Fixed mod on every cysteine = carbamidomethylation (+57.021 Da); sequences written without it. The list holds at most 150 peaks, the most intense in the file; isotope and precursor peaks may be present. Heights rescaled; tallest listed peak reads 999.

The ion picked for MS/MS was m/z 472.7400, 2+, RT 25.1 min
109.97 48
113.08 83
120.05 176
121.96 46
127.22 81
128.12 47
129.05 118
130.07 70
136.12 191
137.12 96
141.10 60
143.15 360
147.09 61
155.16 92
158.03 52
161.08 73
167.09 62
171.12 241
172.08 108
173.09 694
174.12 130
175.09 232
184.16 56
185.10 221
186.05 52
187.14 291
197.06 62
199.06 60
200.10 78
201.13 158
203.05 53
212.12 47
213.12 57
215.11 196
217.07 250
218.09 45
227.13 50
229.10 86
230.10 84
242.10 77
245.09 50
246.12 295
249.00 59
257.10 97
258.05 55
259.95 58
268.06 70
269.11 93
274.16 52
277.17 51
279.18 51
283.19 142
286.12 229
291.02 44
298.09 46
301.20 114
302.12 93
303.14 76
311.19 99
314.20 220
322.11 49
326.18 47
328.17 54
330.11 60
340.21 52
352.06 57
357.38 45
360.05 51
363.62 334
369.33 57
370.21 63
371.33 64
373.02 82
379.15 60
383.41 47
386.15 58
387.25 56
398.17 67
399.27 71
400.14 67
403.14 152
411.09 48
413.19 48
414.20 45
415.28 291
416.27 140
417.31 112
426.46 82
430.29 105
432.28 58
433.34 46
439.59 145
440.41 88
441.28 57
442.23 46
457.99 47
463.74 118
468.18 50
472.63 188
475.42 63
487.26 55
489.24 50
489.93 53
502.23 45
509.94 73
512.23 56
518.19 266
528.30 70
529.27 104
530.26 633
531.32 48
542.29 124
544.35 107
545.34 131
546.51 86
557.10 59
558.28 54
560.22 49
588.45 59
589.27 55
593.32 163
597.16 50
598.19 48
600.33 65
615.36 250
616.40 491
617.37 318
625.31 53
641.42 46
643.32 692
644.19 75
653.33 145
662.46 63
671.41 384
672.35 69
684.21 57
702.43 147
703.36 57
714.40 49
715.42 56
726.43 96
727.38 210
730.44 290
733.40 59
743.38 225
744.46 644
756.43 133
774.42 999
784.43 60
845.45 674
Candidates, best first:
1. VAMIDETR[+10.0083] | 0.99
Formula: C32[13C]6H67N7[15N]4O14S; Calculated monoisotopic mass: 943.4672 Da; Cleavages seen: 6 of 7; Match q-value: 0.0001; Source protein: MICOS complex subunit MIC60 (IMMT, Q16891); Neutral mass: 943.465 Da
Fragment annotation:
m/z 185.10: y1
m/z 286.12: y2
m/z 530.26: y4
m/z 643.32: y5
m/z 774.42: y6
m/z 845.45: y7
m/z 171.12: b2
m/z 302.12: b3
m/z 167.09: y1-H2O
m/z 269.11: y2-NH3
m/z 625.31: y5-H2O
m/z 143.15: a2
m/z 274.16: a3
m/z 415.28: b4 or y3
m/z 463.74: p-H2O++
m/z 531.32: y4 M+1
m/z 644.19: y5 M+1

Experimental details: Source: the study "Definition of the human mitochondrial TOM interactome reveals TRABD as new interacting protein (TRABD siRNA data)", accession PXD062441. The sample was obtained from Homo sapiens. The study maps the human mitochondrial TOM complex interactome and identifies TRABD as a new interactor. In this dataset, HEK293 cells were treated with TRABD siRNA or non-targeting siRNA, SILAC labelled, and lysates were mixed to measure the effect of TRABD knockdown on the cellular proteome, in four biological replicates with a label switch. Recorded for this sample: strain: HEK293 Flp-In T-REx; material: whole cell lysate; medium: SILAC DMEM high glucose with 10% dialyzed FBS; time: 72 h after siRNA transfection; silac mix: TRABD siRNA versus non-targeting siRNA. Digestion protease: trypsin. Mass spectrometer Orbitrap Ascend, fragmentation HCD. Fragment masses are of low resolution, good to about 0.5 m/z.